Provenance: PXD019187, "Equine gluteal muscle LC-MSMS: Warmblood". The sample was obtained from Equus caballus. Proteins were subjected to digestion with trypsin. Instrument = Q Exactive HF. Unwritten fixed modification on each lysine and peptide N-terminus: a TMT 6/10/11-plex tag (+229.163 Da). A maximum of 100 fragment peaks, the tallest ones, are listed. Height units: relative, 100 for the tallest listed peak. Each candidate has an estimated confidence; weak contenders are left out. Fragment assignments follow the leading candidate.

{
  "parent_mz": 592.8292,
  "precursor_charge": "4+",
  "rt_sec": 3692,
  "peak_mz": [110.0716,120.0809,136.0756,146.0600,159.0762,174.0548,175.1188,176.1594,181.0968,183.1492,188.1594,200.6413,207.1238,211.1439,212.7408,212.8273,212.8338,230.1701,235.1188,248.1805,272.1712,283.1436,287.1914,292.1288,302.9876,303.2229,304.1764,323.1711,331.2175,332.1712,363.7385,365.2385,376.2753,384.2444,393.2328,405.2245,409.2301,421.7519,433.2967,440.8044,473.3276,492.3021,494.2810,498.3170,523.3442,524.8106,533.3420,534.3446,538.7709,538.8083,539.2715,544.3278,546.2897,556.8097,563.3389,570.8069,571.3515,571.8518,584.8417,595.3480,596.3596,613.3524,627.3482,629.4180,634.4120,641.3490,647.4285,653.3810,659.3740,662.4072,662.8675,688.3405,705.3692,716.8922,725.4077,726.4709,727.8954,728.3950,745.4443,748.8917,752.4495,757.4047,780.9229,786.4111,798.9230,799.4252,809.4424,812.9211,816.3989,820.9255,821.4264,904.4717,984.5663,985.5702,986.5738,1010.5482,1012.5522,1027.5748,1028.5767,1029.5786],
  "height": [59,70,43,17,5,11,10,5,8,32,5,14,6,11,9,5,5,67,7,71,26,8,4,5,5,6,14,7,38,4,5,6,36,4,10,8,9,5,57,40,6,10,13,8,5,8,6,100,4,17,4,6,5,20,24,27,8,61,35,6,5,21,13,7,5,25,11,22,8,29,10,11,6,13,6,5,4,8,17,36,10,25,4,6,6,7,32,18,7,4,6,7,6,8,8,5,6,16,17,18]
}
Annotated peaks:
- Imm-H, 110.07
- Imm-Y, 136.08
- whole tag, 230.17
- internal PPH, 332.17
- y(5)-H2O²⁺, 363.74
- a(1), 365.24
- y(1), 376.28
- b(1), 393.23
- y(2), 433.30
- b(2), 492.30
- y(3), 534.34
- b(3), 563.34
- b(8)²⁺, 570.81
- b(9)²⁺, 627.35
- y(4)-H2O, 629.42
- a(4), 634.41
- y(4), 647.43
- b(4), 662.41
- b(10)²⁺, 662.87
- y(5)-H2O, 726.47
- b(5)-CH4SO, 745.44
- b(12)²⁺, 748.89
- b(5), 809.44
- b(13)²⁺, 812.92
Possible sequences:
1. YVAVM(ox)PPHIAGDQPLTGK	0.99
Precursor mass error: -6.3 ppm
Share of listed intensity explained: 39%
Backbone bonds with an ion: 14 of 17
From protein: Biliverdin reductase B (BLVRB, F7D2D9)
Residues: 162-179
Protein's organism: Equus caballus
Precursor neutral mass: 2367.288 Da
Residues the ladder does not order: P6-H8, G11-D12